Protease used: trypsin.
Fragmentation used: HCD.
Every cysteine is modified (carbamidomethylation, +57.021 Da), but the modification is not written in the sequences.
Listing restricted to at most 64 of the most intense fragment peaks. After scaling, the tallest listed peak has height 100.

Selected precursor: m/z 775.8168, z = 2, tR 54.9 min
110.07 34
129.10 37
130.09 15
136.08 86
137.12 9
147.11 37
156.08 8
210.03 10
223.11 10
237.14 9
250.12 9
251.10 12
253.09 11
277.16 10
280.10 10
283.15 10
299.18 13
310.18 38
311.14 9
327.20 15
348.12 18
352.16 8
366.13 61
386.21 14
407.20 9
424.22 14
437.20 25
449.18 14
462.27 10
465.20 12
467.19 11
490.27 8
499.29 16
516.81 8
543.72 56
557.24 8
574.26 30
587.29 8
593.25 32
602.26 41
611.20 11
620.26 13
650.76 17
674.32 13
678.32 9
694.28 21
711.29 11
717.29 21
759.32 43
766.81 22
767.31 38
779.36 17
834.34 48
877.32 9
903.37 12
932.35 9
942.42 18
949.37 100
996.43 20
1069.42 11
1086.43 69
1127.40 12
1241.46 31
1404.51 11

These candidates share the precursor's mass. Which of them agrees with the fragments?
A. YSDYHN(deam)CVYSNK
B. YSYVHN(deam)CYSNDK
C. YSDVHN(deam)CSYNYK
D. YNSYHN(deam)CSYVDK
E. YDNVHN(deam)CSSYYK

C (YSDVHN(deam)CSYNYK).

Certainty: confident
Peak assignments: y7 949.37, imm(Y) 136.08, y8 1086.43, b3 366.13, y8++ 543.72, y6 834.34, b5 602.26, y2 310.18, precursor-NH3++ 767.31, y1-H2O 129.10, y1 147.11, imm(H) 110.07, y9++ 593.25, b10 1241.46, a5 574.26, a4 437.20, precursor-H2O++ 766.81, y11++ 694.28, b6 717.29, b3-H2O 348.12, y10++ 650.76, y1-NH3 130.09, y3 424.22, y5 674.32, b2 251.10, b9 1127.40, b4 465.20, b11 1404.51, y8-NH3 1069.42, int(HN(deam)) 253.09, int(DVHN(deam)) 467.19, a2 223.11, y7-NH3 932.35, b7 877.32, int(VH) 237.14, y3-NH3 407.20, y4 587.29, int(DVH) 352.16